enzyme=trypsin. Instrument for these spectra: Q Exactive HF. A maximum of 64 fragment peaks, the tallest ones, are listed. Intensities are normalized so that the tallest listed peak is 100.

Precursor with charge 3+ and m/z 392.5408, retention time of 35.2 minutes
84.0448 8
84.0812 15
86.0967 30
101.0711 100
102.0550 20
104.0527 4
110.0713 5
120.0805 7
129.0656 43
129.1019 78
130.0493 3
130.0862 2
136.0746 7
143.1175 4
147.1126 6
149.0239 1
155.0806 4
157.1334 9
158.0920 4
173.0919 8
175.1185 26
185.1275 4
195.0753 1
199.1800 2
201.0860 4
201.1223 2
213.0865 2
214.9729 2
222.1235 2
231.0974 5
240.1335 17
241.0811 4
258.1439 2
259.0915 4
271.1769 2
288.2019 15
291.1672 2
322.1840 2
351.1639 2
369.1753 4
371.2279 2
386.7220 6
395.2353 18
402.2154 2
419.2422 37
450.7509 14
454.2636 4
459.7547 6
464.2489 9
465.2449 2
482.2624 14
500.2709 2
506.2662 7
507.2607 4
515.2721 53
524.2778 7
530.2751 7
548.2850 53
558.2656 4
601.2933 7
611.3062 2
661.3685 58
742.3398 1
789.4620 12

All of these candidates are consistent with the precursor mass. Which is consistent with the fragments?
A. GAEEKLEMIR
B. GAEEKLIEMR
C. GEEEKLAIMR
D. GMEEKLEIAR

A
How many b and y ions match? 10 for A, 8 for B, 2 for C and 1 for D.

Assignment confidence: secure
Explained peaks:
84.04,immonium E-H2O
84.08,immonium K-NH3
86.10,immonium L/I
101.07,a2
102.06,immonium E
104.05,immonium M
129.07,b2
158.09,y1-NH3
173.09,int. AE-CO
175.12,y1
201.09,int. AE
231.10,int. EE-CO
240.13,int. EK-H2O
241.08,int. EE-H2O
258.14,int. EK
259.09,int. EE
271.18,y2-NH3
288.20,y2
322.18,y5-H2O++
371.23,int. EKL
386.72,y6-NH3++
395.24,y6++
402.22,y3-NH3
419.24,y3
450.75,y7-H2O++
459.75,y7++
500.27,int. EEKL
515.27,y8-H2O++
524.28,y8++
530.28,y4-H2O
548.29,y4
611.31,b6-NH3
661.37,y5
789.46,y6